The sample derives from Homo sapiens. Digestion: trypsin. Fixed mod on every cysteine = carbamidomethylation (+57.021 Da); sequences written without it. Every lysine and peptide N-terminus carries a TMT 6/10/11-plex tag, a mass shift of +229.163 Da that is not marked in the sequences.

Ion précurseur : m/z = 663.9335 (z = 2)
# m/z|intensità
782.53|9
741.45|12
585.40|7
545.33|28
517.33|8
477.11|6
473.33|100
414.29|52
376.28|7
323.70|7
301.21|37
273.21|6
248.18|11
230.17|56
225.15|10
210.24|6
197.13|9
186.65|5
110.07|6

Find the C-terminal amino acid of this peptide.
Lysine, symbol K.

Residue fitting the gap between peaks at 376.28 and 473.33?
Delta = 97.05; match: proline (P) (residue mass 97.05).

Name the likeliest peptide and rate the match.
ALMPVIPK, high, 99%

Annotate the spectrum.
- 473.33: y2
- 230.17: tag ion
- 414.29: b2
- 301.21: b1
- 545.33: b3
- 741.45: b5
- 782.53: y5
- 197.13: int(PV)
- 517.33: a3
- 376.28: y1
- 273.21: a1

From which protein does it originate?
Serine/threonine-protein kinase D1 (PRKD1, Q15139), residues 539 to 546.